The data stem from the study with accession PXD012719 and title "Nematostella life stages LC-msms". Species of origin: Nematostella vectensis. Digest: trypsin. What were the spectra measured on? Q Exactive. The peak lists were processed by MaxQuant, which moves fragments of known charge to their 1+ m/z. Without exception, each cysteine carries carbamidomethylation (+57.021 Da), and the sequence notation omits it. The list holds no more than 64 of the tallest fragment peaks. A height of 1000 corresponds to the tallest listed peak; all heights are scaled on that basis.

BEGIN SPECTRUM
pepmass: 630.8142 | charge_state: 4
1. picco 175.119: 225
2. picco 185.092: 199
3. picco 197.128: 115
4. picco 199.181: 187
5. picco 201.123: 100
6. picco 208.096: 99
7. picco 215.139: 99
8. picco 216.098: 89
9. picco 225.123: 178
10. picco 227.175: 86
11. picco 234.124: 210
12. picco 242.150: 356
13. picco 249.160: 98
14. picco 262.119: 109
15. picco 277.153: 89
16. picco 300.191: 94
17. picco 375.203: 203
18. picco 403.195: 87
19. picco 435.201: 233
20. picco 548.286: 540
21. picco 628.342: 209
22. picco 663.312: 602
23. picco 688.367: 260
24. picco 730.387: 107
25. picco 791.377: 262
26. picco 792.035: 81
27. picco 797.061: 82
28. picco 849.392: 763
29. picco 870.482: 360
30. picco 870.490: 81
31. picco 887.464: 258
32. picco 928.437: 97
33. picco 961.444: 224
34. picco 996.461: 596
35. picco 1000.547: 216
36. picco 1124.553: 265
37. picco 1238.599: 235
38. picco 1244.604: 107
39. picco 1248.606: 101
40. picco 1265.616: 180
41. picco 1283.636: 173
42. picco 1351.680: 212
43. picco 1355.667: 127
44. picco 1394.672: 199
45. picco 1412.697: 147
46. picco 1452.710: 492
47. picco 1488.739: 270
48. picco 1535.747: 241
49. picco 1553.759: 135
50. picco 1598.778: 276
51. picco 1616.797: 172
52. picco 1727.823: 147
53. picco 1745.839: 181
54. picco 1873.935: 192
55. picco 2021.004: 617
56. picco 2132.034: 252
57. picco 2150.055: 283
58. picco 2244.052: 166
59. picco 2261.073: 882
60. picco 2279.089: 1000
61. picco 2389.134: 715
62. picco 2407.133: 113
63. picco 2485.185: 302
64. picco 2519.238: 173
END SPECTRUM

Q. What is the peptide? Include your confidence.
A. LQEEFKEQHLNKFWDIMER
Estimated confidence: firm

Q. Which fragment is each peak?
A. 175.12 [y1] | 435.20 [y3] | 548.29 [y4] | 663.31 [y5] | 849.39 [y6] | 996.46 [y7] | 1124.55 [y8] | 1238.60 [y9] | 1351.68 [y10] | 1488.74 [y11] | 1616.80 [y12] | 1745.84 [y13] | 1873.94 [y14] | 2021.00 [y15] | 2150.06 [y16] | 2279.09 [y17] | 2407.13 [y18] | 242.15 [b2] | 1598.78 [y12-H2O] | 1727.82 [y13-H2O] | 2132.03 [y16-H2O] | 2261.07 [y17-H2O] | 2389.13 [y18-H2O] | 225.12 [b2-NH3] | 1265.62 [b10-NH3]

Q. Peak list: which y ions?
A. y1, y3, y4, y5, y6, y7, y8, y9, y10, y11, y12, y13, y14, y15, y16, y17 and y18.

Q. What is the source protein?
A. glutathione transferase (NEMVEDRAFT_v1g236609, A7RT47), residues 119 to 137.

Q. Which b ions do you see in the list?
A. b2.